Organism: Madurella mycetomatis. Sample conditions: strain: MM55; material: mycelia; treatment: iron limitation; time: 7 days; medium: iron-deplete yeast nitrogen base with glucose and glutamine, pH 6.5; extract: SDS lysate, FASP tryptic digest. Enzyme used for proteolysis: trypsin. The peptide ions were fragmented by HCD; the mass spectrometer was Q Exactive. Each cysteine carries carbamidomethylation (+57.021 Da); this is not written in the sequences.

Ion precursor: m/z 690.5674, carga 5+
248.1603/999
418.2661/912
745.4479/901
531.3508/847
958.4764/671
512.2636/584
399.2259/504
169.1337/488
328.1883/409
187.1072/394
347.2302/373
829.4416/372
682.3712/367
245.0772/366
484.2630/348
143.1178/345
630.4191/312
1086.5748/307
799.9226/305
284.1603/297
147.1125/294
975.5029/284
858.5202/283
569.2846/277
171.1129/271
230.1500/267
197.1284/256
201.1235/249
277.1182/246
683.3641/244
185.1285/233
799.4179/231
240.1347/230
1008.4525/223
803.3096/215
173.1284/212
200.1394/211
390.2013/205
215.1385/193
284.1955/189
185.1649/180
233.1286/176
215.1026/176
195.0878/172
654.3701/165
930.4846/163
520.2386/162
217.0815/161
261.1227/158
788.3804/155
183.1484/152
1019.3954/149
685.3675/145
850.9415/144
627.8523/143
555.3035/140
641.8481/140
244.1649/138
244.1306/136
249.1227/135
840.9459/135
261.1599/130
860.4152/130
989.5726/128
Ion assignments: 143.12 [a(2)], 147.11 [y(1)], 169.13 [PV-CO internal], 171.11 [b(2)], 185.13 [IA internal], 187.11 [VS internal], 195.09 [GH internal], 197.13 [PV internal], 201.12 [y(4)-NH3²⁺], 215.10 [DV internal], 215.14 [TI internal], 217.08 [DT internal], 230.15 [y(2)-H2O], 244.13 [KD internal], 245.08 [DE internal], 248.16 [y(2)], 249.12 [FE-CO internal], 261.16 [LF internal], 277.12 [FE internal], 284.16 [PVS internal], 284.20 [VIA internal], 328.19 [IDV internal], 347.23 [y(3)], 390.20 [LFE internal], 399.23 [DVIA internal], 418.27 [y(4)], 512.26 [b(5)], 520.24 [FEKD internal], 531.35 [y(5)], 569.28 [b(6)], 630.42 [y(6)], 641.85 [b(12)²⁺], 654.37 [a(7)], 682.37 [b(7)], 685.37 [b(13)²⁺], 745.45 [y(7)], 799.42 [b(15)²⁺], 799.92 [b(15)²⁺+i], 829.44 [b(8)], 840.95 [b(16)-H2O²⁺], 858.52 [y(8)], 930.48 [a(9)], 958.48 [b(9)], 975.50 [y(17)-NH3²⁺], 989.57 [y(9)], 1086.57 [b(10)]
Leading candidate: VAFGHGLFEKPVSIDTIFEKDEMIDVIAVTK
Conf.: high, 99%
Competing matches: none
Theoretical neutral mass: 3447.8000 Da; Error: +0.2 ppm; Matched intensity: 82%; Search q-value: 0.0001; Residues whose order the peaks leave open: V1-A2, F3-H5, P11-V12, I14-D15, T16-E22